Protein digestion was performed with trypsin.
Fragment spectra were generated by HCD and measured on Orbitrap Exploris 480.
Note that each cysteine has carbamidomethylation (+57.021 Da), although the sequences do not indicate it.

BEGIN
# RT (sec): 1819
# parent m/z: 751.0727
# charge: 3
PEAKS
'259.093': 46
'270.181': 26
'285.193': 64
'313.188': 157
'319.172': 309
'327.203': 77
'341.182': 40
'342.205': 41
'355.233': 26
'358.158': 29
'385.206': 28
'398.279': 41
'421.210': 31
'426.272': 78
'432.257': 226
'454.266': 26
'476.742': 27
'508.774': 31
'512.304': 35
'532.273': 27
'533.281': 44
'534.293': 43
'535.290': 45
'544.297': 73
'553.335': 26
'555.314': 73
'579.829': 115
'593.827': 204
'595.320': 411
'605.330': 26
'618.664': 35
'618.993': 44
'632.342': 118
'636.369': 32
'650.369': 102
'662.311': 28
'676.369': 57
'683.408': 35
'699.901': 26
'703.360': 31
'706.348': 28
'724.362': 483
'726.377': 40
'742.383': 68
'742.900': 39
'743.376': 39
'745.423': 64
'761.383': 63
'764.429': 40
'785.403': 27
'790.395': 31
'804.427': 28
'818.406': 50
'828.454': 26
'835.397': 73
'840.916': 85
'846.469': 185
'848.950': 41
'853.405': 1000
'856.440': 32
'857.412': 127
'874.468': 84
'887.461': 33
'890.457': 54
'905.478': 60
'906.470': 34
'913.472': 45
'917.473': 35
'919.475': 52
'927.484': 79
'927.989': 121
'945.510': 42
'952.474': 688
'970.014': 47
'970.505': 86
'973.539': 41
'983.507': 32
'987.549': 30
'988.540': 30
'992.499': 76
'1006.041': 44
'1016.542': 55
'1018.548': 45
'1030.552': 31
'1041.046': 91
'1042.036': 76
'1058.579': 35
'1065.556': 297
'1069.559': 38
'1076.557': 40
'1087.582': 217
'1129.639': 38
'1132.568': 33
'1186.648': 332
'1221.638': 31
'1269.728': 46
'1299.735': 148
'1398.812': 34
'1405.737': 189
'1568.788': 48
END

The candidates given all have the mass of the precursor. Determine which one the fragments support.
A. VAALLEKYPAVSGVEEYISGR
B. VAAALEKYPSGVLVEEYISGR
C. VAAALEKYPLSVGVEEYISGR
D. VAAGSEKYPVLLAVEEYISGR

Answer: B, VAAALEKYPSGVLVEEYISGR. Compare the matched b and y ions: 15 for A, 34 for B, 26 for C and 14 for D.

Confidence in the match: firm, 99%
Matched peaks:
259.093	int EE
270.181	int GVL
285.193	a_4
313.188	b_4
319.172	y_3
327.203	int AAAL
341.182	int PSGV
342.205	b_7++
358.158	int VEE
385.206	int AALE
398.279	a_5
421.210	int EKY
426.272	b_5
432.257	y_4
454.266	int PSGVL
476.742	y_8++
533.281	y_9++
534.293	int LEKY
535.290	b_11-H2O++
544.297	b_11++
553.335	int PSGVLV
555.314	b_6
593.827	b_12++
595.320	y_5
650.369	b_13++
683.408	b_7
699.901	b_14++
703.360	y_13++
706.348	y_6-H2O
724.362	y_6
764.429	b_15++
828.454	b_8-H2O
835.397	y_7-H2O
846.469	b_8
848.950	y_15++
853.405	y_7
913.472	y_16++
952.474	y_8
970.014	y_17++
1030.552	b_10
1041.046	y_19++
1065.556	y_9
1069.559	b_11-H2O
1076.557	y_20++
1087.582	b_11
1186.648	b_12
1221.638	y_11
1299.735	b_13
1398.812	b_14
1405.737	y_13
1568.788	y_14